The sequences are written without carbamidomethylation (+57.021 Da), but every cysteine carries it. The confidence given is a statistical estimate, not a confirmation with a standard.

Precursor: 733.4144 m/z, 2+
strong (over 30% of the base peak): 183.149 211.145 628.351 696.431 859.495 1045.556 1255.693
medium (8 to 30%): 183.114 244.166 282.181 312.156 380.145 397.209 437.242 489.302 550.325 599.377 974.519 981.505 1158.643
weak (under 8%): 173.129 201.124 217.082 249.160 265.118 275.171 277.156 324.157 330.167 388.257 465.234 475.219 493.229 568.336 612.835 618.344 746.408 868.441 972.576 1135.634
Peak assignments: y2 +QK = 275.17; y3 +L = 388.26; y4 +T = 489.30; y5 +E = 618.34; y6 +Q = 746.41; y7 +L = 859.50; y8 +D = 974.52; y9 +A = 1045.56; y10 +L = 1158.64; y11 +P = 1255.69; y11++ = 628.35; b2 +PL = 211.15; a2 = 183.15; internal PLA = 282.18; internal PLAD = 397.21
Shortlist: {"PLPLADLQETLQK": "99%"}
Molecular formula: C66H112N16O21; Theoretical neutral mass: 1464.8188 Da; Explained intensity: 59%; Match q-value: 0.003; Residues whose order the peaks leave open: P1-L2, Q12-K13

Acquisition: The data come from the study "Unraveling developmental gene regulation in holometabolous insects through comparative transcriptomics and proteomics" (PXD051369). The origin of the sample is Bombyx mori. Experimental condition: material: whole animal; time: pupa, day 3 post-pupation; stage: pupa. The proteins had been digested by trypsin. The spectra come from Orbitrap Exploris 480, and fragmentation was by HCD.